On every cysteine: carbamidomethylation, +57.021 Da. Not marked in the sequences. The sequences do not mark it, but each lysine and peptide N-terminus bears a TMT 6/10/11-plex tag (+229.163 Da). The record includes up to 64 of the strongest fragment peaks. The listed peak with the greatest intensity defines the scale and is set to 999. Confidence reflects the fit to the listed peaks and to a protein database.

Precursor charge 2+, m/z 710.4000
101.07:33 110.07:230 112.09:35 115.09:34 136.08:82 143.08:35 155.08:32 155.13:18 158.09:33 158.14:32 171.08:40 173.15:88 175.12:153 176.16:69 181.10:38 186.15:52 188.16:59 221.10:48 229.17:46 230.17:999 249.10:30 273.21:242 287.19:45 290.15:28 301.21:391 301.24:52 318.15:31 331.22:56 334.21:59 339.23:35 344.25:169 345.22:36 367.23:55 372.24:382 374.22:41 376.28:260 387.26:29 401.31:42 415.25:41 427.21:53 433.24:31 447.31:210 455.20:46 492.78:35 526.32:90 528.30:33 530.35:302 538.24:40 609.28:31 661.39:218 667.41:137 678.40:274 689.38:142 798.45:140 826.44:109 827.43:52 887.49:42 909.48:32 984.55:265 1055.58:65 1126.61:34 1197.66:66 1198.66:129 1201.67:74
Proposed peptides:
#1 AAPGYHM(+15.99)AK - 0.99
Precursor mass error: +7.6 ppm
Cleavages seen: 7 of 8
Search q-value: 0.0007
Neutral mass: 1418.785 Da
Fragment matches: intact tag (230.17), b(1)+ (301.21), b(2)+ (372.24), y(3)-CH4SO+ (530.35), precursor-CH4SO++ (678.40), y(7)-CH4SO+ (984.55), y(1)+ (376.28), a(1)+ (273.21), H immonium (110.07), a(5)+ (661.39), y(2)+ (447.31), a(2)+ (344.25), b(5)+ (689.38), a(6)+ (798.45), y(4)-CH4SO+ (667.41), b(6)+ (826.44), b(4)+ (526.32), Y immonium (136.08), y(8)-CH4SO+ (1055.58), PGYH internal (455.20), y(6)-CH4SO+ (887.49), b(7)-CH4SO+ (909.48), PGY internal (318.15)

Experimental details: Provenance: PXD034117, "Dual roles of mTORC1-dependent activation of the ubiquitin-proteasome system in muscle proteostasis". The sample derives from Mus musculus. Sample conditions: material: skeletal muscle. Cleavage enzyme: trypsin. Which instrument? Q Exactive HF.